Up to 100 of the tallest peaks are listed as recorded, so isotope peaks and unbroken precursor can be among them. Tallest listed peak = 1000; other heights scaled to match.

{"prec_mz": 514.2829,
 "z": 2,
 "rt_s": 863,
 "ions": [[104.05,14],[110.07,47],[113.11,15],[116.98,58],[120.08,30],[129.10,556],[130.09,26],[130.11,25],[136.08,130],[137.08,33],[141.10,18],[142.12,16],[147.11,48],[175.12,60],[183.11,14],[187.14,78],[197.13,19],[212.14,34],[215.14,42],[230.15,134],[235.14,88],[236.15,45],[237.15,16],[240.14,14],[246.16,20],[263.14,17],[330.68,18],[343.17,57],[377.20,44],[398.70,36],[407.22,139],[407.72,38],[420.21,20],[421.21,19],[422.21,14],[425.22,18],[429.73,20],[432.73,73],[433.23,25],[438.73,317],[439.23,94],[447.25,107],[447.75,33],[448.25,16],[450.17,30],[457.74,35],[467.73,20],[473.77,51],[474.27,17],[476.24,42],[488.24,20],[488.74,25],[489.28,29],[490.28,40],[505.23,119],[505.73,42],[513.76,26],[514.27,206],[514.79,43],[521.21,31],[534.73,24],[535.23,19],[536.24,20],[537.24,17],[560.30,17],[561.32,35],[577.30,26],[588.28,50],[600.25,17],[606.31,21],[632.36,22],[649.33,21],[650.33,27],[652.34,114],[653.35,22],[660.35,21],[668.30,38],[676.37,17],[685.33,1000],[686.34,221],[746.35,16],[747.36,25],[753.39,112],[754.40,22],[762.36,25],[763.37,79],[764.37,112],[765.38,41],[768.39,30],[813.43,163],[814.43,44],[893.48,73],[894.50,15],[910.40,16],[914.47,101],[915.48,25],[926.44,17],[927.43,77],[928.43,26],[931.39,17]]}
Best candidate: ITKPYSYR
Assignment confidence: 0.99
Chemical formula: C48H74N12O13 | Theoretical neutral mass: 1026.5498 Da | Precursor mass error: +1.4 ppm | Taxon: Methanococcus maripaludis | Cleavage: one end was not made by the enzyme
Peak identities:
Y immonium: 136.08
Y immonium 13C: 137.08
y1: 175.12
a2: 187.14
b2-H2O: 197.13
b2: 215.14
y5++: 343.17
y6-NH3++: 398.70
y6++: 407.22
y6++ 13C: 407.72
y3: 425.22
y7++: 457.74
y4: 588.28
y5-NH3: 668.30
y5: 685.33
y5 13C: 686.34
y6: 813.43
y6 13C: 814.43
y7: 914.47
y7 13C: 915.48

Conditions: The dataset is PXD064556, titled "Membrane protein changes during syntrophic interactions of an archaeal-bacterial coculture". The study's record names Nitratidesulfovibrio vulgaris str. Hildenborough and Methanococcus maripaludis S2. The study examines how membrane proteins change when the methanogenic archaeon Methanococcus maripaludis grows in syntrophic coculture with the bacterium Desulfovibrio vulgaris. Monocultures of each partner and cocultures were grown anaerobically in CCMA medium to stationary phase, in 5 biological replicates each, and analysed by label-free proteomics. Experimental condition: treatment: monoculture; material: whole cells; medium: CCMA medium, anaerobic, 37 °C; time: stationary phase. The enzyme used for digestion was trypsin. Acquisition: HCD on Orbitrap Exploris 480.